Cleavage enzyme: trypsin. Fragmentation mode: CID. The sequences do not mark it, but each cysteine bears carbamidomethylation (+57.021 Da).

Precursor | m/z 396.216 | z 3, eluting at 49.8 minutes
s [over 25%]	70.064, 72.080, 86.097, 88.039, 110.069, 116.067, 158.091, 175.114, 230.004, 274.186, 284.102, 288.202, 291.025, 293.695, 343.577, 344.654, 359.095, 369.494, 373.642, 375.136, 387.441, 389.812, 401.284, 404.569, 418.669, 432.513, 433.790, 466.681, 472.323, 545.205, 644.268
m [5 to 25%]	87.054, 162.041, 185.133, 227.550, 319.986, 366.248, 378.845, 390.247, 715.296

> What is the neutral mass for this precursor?
1185.626 Da, i.e. (m/z − 1.00728) × 3.

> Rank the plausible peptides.
1. YHEDVAALIR	firm

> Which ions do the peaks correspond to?
545.205: b4
472.323: y4
288.202: y2
401.284: y3
644.268: b5
86.097: Imm-L/I
88.039: Imm-D
158.091: y1-17
72.080: Imm-V
110.069: Imm-H
715.296: b6